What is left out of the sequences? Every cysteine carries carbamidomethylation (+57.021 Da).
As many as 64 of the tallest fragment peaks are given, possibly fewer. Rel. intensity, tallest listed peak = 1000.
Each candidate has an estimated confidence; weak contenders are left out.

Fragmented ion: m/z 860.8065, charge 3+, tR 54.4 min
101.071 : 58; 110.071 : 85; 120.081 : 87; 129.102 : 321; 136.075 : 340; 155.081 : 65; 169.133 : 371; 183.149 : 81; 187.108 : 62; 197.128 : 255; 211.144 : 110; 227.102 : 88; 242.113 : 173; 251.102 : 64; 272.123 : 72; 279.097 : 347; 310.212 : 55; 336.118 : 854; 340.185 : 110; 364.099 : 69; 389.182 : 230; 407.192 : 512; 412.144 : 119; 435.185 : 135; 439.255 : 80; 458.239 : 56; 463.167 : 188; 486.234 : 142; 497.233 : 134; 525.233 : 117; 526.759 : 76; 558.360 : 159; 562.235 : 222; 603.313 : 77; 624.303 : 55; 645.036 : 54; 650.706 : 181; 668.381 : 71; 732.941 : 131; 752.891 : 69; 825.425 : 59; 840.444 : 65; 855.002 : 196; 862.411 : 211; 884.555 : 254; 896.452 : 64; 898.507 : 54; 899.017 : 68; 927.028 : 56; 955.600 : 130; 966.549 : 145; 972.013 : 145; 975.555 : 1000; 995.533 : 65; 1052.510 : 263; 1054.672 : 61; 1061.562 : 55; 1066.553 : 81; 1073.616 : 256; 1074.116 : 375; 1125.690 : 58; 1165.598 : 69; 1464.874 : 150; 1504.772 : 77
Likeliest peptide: YDGVPVPGSPFPLEAVAPTKPSKVK [99%]
PTMs: none
Calculated mass: 2579.3999 Da
Precursor mass error: -0.9 ppm
Share of listed intensity explained: 69%
Measured neutral mass: 2579.398 Da
Peaks accounted for:
* 975.555 = y19^2+
* 336.118 = b3
* 407.192 = a4
* 1074.116 = y21^2+ isotope
* 169.133 = int VP-CO
* 279.097 = b2
* 136.075 = immonium Y
* 129.102 = y1-H2O
* 1073.616 = y21^2+
* 197.128 = int VP
* 884.555 = y8
* 389.182 = int GSPF
* 855.002 = y16^2+
* 242.113 = int PGS
* 558.360 = y5
* 1464.874 = y14
* 966.549 = y19-H2O^2+
* 486.234 = int PGSPF
* 435.185 = b4
* 732.941 = y14^2+
* 955.600 = y9
* 211.144 = int PL
* 340.185 = int PLE
* 120.081 = immonium F
* 183.149 = int PL-CO
* 272.123 = int DGV
* 155.081 = int PG
* 251.102 = a2
* 1125.690 = y11
* 927.028 = y18^2+

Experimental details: This one is from Homo sapiens. Experimental condition: material: cell lysate; method: SILAC, Q Exactive; silac pair: MCF-10A vs MCF-7. Which fragmentation method? HCD.